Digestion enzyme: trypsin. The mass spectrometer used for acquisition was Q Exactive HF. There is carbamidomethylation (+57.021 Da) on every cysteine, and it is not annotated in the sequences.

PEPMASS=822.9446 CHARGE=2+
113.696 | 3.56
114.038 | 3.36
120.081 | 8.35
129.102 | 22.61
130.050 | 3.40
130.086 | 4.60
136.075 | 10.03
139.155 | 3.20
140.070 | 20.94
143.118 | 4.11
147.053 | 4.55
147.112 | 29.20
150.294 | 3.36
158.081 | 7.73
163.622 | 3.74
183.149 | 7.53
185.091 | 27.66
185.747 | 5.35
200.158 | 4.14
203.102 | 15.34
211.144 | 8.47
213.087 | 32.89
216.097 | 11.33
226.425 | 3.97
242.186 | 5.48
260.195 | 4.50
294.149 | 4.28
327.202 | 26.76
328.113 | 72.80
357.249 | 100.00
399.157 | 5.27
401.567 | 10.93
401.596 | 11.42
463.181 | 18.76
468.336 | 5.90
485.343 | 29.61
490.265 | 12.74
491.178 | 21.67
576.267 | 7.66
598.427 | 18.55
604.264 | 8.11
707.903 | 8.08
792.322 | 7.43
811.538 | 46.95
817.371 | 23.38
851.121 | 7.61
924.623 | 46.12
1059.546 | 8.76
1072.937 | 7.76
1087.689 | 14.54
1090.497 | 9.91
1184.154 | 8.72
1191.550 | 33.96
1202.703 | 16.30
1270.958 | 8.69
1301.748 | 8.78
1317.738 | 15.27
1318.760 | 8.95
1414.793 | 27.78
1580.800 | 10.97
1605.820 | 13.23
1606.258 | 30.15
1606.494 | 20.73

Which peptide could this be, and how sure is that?
* ETPDDYLNVLKPIK 99%

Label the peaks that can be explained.
357.249 = y3 | 328.113 = internal-PDD | 811.538 = y7 | 924.623 = y8 | 213.087 = b2-H2O | 485.343 = y4 | 147.112 = y1 | 1414.793 = y12 | 327.202 = internal-LNV | 129.102 = y1-H2O | 491.178 = internal-PDDY | 598.427 = y5 | 1202.703 = y10 | 203.102 = a2 | 1317.738 = y11 | 1087.689 = y9 | 490.265 = internal-YLNV | 136.075 = imm(Y) | 211.144 = internal-PI | 604.264 = internal-PDDYL | 707.903 = y12^2 | 183.149 = internal-PI-CO | 242.186 = y2-H2O | 130.086 = y1-NH3 | 260.195 = y2

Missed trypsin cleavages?
No.

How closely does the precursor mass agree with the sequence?
m/z (calc) = 822.9458; error = -1.5 ppm.

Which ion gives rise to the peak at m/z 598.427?
Identity of m/z 598.427: y5 - the last 5 residues (LKPIK), charge 1+.

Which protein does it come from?
Calpain (P27730), residues 39 to 52; the same sequence is also encoded elsewhere (other genes: 1).